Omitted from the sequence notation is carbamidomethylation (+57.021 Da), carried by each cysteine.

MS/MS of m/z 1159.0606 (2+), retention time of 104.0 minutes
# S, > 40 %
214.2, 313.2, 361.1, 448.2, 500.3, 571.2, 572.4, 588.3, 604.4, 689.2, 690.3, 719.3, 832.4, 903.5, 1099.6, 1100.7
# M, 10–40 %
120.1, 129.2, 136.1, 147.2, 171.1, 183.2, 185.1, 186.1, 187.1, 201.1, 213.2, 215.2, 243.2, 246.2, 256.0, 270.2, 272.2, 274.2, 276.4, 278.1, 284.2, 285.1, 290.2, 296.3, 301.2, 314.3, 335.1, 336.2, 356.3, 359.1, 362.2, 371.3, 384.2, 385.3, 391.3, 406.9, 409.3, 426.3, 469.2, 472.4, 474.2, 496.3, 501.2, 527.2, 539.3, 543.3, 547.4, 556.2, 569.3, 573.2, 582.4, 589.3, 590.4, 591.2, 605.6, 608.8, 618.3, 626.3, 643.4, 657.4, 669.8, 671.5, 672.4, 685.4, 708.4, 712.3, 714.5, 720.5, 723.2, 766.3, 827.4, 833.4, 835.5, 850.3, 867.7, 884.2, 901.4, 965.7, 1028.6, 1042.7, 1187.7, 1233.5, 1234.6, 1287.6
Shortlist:
- GDTYNGQFFTSGPLIDGVLGMK (confidence 99%)
Molecular formula: C104H157N25O33S | Mass error: -1.3 ppm | Explained intensity: 25% | Bond coverage: 12 of 21 | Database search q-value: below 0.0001 | Precursor neutral mass: 2316.107 Da | Stretches of unproven order: G1-T3, Y4-F9, T10-S11, P13-L14
Marked peaks: 448.2 = y4 | 604.4 = y6 | 719.3 = y7 | 1099.6 = y11 | 832.4 = y8 | 274.2 = b3 | 1042.7 = y10 | 605.6 = y6 iso1 | 136.1 = Y immonium | 1287.6 = y13 | 335.1 = y3 | 256.0 = b3-H2O | 278.1 = y2 | 147.2 = y1 | 591.2 = b6-NH3 | 547.4 = y5 | 120.1 = F immonium | 720.5 = y7 iso1 | 833.4 = y8 iso1 | 246.2 = a3

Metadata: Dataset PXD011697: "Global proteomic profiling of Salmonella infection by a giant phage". Species: Salmonella phage SPN3US. Sample details: material: cells; medium: M9CA medium with glucose. Proteins were subjected to digestion with trypsin. Data acquired on Orbitrap Fusion Lumos. Fragments were measured at unit resolution, so match them within 0.5 m/z.